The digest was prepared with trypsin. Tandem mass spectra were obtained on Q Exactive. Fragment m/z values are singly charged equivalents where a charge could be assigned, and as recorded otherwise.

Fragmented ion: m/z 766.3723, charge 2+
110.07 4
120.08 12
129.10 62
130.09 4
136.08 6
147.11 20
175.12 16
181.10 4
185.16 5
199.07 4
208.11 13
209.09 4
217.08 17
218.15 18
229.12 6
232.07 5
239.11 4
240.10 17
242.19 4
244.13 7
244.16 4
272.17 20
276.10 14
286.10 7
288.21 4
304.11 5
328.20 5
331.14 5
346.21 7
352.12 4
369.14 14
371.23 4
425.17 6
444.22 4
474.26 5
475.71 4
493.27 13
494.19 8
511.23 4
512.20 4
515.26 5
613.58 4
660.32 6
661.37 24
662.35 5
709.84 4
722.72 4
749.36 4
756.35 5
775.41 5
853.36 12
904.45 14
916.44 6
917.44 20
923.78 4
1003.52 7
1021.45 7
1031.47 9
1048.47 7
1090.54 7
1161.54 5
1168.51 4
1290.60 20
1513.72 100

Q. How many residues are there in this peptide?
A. Number of residues: 14.

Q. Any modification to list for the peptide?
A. No modification to report.

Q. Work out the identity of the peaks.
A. 147.11 = y1 +K | 218.15 = y2 +A | 346.21 = y3 +Q | 493.27 = y4 +F | 661.37 = y6 +PA | 775.41 = y7 +N | 904.45 = y8 +E | 1003.52 = y9 +V | 1090.54 = y10 +S | 129.10 = y1-18 | 130.09 = y1-17 | 328.20 = y3-18 | 444.22 = y8-17^2 | 208.11 = b2-18 | 209.09 = b2-17 | 425.17 = b4-17 | 512.20 = b5-17 | 853.36 = b8-18 | 1021.45 = b10-18 | 1168.51 = b11-18 | 286.10 = internal-SES-18 | 304.11 = internal-SES | 515.26 = internal-PAFQA | 120.08 = F immonium

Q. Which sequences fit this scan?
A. QPSESVENPAFQAK
Conf.: high, 99%

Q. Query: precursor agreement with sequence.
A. We calculate m/z 766.3730, so the error is -0.9 ppm.

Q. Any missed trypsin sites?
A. There are none.

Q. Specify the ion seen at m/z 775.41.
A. That peak, m/z 775.41, is y7: the last 7 residues (NPAFQAK), charge 1+.

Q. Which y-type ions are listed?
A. y1, y2, y3, y4, y6, y7, y8, y9 and y10.